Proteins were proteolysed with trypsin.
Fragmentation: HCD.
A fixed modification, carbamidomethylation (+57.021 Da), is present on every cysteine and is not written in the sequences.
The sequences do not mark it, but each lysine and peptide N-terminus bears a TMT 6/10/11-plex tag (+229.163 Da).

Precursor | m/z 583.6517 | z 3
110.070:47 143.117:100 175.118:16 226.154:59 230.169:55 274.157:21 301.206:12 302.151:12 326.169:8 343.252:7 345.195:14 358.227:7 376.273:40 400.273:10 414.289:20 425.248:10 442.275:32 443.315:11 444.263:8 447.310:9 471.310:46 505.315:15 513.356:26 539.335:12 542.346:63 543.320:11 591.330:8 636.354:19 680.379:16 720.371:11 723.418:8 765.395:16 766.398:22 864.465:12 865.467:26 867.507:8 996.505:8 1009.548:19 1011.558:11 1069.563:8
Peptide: LGAAPLDSDHTPGIR - 0.99
PTMs: only the fixed ones; Theoretical neutral mass: 1747.9420 Da; Intensity explained: 40%; Measured neutral mass: 1747.933 Da; Residues the ladder does not order: P5-D7, S8-D9, P12-I14
Peaks accounted for:
110.070  imm. H
175.118  y(1)
230.169  cleaved tag
326.169  internal PLD
343.252  b(1)
400.273  b(2)
425.248  y(4)-NH3
442.275  y(4)
443.315  a(3)
471.310  b(3)
542.346  b(4)
543.320  y(5)
680.379  y(6)
867.507  b(7)
1069.563  b(9)